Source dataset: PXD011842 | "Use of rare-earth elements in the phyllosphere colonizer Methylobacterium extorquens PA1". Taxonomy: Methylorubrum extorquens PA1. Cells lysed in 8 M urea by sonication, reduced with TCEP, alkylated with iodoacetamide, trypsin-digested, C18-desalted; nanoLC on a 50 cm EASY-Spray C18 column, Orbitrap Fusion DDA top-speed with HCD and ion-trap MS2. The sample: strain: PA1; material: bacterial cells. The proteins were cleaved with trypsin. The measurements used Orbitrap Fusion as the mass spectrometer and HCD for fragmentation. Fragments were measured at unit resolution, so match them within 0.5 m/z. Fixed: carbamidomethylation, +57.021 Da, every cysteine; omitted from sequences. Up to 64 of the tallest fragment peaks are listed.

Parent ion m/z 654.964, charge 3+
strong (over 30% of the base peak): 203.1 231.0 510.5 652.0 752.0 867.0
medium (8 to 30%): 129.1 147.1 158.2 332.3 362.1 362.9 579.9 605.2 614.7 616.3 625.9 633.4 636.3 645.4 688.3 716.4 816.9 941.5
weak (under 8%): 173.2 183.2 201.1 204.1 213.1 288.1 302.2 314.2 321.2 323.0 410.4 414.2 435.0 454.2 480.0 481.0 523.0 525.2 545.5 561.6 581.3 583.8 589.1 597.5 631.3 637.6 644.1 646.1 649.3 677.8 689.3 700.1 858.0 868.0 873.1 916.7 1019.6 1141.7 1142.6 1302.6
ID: MVTEAEPADADREADAGSK
ID confidence: 99%
Modifications: none | Molecular formula: C78H127N23O34S | Intensity explained: 59% | From protein: UPF0104 family protein (BK022_24825, A0A1S1NVD0) | Position in protein: 1-19 | Neutral mass: 1961.870 Da | Residues the ladder does not order: P7-D9, A10-D15, A16-S18
Matched peaks: 147.1: y1; 362.1: y4; 510.5: y10²⁺; 1302.6: y13; 652.0: y13²⁺; 716.4: y14²⁺; 752.0: y15²⁺; 816.9: y16²⁺; 867.0: y17²⁺; 916.7: y18²⁺; 231.0: b2; 332.3: b3; 129.1: y1-H2O; 213.1: b2-H2O; 314.2: b3-H2O; 203.1: a2